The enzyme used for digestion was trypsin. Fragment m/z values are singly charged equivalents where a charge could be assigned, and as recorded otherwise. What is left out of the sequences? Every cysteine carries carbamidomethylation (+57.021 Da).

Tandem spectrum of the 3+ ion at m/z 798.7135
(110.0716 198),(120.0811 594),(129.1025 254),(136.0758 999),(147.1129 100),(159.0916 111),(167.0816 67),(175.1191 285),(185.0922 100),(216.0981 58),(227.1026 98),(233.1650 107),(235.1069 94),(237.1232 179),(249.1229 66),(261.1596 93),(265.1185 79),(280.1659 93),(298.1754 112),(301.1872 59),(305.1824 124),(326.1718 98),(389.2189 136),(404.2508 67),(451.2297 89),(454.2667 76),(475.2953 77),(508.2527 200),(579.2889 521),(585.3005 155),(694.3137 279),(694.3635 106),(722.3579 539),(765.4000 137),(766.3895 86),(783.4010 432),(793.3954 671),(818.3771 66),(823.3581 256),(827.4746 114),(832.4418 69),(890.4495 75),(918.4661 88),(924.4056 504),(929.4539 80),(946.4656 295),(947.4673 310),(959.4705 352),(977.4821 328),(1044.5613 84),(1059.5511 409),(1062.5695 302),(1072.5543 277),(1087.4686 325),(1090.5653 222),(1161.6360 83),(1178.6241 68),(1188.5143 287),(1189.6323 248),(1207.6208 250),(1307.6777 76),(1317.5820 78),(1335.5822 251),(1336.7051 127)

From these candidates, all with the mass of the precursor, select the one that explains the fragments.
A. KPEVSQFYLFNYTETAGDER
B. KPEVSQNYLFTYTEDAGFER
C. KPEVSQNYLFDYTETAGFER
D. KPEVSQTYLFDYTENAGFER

B - KPEVSQNYLFTYTEDAGFER.

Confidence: confident
Ion assignments: 120.0811 imm F | 136.0758 imm Y | 175.1191 y1 | 216.0981 int SQ | 227.1026 int PE | 233.1650 int LF-CO | 237.1232 int TY-CO | 249.1229 int FT | 261.1596 int LF | 265.1185 int TY | 326.1718 int PEV | 451.2297 y3 | 454.2667 b4 | 508.2527 y4 | 579.2889 y5 | 694.3137 y6 | 783.4010 b7 | 823.3581 y7 | 918.4661 a8 | 924.4056 y8 | 946.4656 b8 | 947.4673 b8 13C | 1059.5511 b9 | 1087.4686 y9 | 1188.5143 y10 | 1317.5820 y11-H2O | 1335.5822 y11